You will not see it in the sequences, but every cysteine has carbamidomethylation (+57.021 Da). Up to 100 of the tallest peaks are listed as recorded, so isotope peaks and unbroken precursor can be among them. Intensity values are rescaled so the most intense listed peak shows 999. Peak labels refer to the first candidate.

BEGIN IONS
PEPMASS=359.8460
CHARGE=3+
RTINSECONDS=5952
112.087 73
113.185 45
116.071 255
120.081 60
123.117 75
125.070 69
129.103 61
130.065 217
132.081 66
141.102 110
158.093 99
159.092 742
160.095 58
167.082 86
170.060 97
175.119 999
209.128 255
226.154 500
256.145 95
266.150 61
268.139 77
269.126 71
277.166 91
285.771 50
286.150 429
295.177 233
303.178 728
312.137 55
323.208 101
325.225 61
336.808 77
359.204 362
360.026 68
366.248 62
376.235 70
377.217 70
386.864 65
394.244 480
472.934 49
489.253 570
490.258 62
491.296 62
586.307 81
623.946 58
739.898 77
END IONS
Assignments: [(175.119, "y1"), (303.178, "y2"), (489.253, "y3"), (586.307, "y4"), (226.154, "b2"), (158.093, "y1-NH3"), (286.150, "y2-NH3"), (209.128, "b2-NH3"), (295.177, "b3-H3PO4"), (394.244, "b4-H3PO4"), (491.296, "b5-H3PO4"), (112.087, "immonium R-NH3"), (159.092, "immonium W"), (160.095, "immonium W 13C"), (490.258, "y3 13C")]
Putative IDs:
#1 KPS[Phospho]VPWQR: very strong, 99%
Modified residues: phosphorylation on S3 | Elemental formula: C46H73N14O14P | Precursor mass error: -0.6 ppm | Matched intensity: 66% | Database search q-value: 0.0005 | Protein: RAS protein activator like-3 (RASAL3, Q86YV0) | Species: Homo sapiens

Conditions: Derived from Homo sapiens. The proteins had been digested by trypsin. Peptides were fragmented with HCD and the spectra were recorded on Q Exactive Plus.